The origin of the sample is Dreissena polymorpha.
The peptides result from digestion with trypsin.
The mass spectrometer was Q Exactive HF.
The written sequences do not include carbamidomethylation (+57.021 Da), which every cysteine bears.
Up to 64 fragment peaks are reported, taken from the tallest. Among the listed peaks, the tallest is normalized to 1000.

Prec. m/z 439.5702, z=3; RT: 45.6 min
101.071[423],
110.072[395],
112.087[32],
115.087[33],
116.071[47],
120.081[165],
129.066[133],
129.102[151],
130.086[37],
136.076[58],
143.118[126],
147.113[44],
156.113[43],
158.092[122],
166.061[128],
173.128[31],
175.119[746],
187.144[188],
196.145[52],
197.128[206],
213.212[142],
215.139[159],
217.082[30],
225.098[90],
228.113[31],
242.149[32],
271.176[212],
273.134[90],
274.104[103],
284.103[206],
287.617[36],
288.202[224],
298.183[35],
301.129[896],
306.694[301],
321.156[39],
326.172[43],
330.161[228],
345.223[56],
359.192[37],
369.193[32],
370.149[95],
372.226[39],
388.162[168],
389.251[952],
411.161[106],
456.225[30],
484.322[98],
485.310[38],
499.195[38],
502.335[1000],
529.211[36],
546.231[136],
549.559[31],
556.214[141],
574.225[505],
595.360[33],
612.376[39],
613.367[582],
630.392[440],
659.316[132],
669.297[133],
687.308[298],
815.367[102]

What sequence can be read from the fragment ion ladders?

The precursor appears at m/z 439.5702 with charge 3+; its neutral mass is 1315.689 Da.

y ions, from the C-terminus, starting at water plus a proton (19.018):
y1 175.119: +156.101 = R
y2 288.202: +113.083 = L/I
y3 389.251: +101.049 = T
y4 502.335: +113.084 = L/I
y5 630.392: +128.057 = Q
Gap from the last y ion to MH+: 686.30 = a gap (residues unknown)

The b-ion series, read from the N-terminus, with a start of 1.007 (one proton):
b2 301.129: +300.122 = a mass that would fit H + Y, or N + W
b3 388.162: +87.033 = S
b 574.225: +186.063 = a mass that would fit W, or A + D, or E + G
b 687.308: +113.083 = L/I
b 815.367: +128.059 = Q

Together the steps give <gap 300.122>S<gap 186.063>LQLTLR, with each open stretch written as its mass. Read L as L or I.

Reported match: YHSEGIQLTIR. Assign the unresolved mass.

The gap of 300.122 is YH, calculated 300.122.
The gap of 186.063 is EG, calculated 186.064.
Whole peptide: calculated 1315.688 Da, measured 1315.689.

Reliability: 98%
Explained peaks: Imm-Q at 101.071, Imm-H at 110.072, Imm-R-NH3 at 112.087, Imm-Y at 136.076, y1-NH3 at 158.092, y1 at 175.119, int. LT-CO at 187.144, int. LT-H2O at 197.128, int. LT at 215.139, int. SE at 217.082, int. HS at 225.098, int. IQ at 242.149, y2-NH3 at 271.176, a2 at 273.134, int. SEG at 274.104, b5(2+) at 287.617, y2 at 288.202, b2 at 301.129, y5-H2O(2+) at 306.694, b3-H2O at 370.149, y3-NH3 at 372.226, b3 at 388.162, y3 at 389.251, int. HSEG at 411.161, y4-H2O at 484.322, y4-NH3 at 485.310, b4-H2O at 499.195, y4 at 502.335, a5 at 546.231, b5-H2O at 556.214, b5 at 574.225, y5-NH3 at 613.367, y5 at 630.392, a6 at 659.316, b6-H2O at 669.297, b6 at 687.308, b7 at 815.367